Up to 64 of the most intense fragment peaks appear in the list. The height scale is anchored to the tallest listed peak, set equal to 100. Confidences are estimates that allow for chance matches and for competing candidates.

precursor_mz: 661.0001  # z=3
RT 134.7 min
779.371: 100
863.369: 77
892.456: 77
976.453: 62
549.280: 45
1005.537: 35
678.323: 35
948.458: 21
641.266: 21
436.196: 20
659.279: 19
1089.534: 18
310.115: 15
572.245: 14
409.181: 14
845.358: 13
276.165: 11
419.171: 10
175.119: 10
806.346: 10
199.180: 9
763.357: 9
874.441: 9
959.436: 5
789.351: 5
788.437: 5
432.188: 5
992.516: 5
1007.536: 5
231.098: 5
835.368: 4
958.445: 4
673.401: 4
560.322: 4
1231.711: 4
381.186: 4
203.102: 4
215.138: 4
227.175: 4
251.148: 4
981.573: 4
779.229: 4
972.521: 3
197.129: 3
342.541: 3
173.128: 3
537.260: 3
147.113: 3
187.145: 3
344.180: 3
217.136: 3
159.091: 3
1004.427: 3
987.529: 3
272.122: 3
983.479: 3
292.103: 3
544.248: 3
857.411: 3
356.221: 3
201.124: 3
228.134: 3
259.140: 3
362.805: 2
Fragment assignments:
ion	m/z
y6	779.371
b8	863.369
y7	892.456
b9	976.453
y4	549.280
y8	1005.537
y5	678.323
a9	948.458
b6-18	641.266
y3	436.196
b6	659.279
b10	1089.534
b3	310.115
b5	572.245
b4	409.181
b8-18	845.358
y2	276.165
y3-17	419.171
y1	175.119
b7	806.346
II-28 internal	199.180
y7-18	874.441
b8^2	432.188
TE internal	231.098
a8	835.368
b9-18	958.445
y6-18^2	381.186
TE-28 internal	203.102
LT internal	215.138
II internal	227.175
LT-18 internal	197.129
LT-28 internal	187.145
LTE internal	344.180
y8-18	987.529
GDV internal	272.122
b3-18	292.103
a5	544.248
y2-17	259.140
Call: HGDVYSFGIILTELC(+57.02)TR (99%)
PTMs: carbamidomethylation on C15
Chemical formula: C88H137N23O27S
Theoretical neutral mass: 1979.9775 Da
Precursor mass error: +0.5 ppm
Matched intensity: 88%
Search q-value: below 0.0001
Species: Mytilus edulis
Precursor neutral mass: 1979.978 Da
Residues whose order the peaks leave open: H1-D3

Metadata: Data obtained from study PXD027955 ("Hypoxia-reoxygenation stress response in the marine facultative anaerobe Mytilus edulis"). Derived from Mytilus edulis. The study tests how isolated mitochondria of the blue mussel respond to acute hypoxia-reoxygenation stress (10 min anoxia then 15 min reoxygenation) compared with normoxic controls. Enriched mitochondrial phosphoproteins were analysed by label-free LC-MS/MS in five biological replicates per condition. Conditions of this sample: material: digestive gland mitochondria; extract: phosphoprotein enrichment; treatment: hypoxia-reoxygenation (10 min anoxia, 15 min reoxygenation). Proteolytic enzyme: trypsin. MS used: Q Exactive.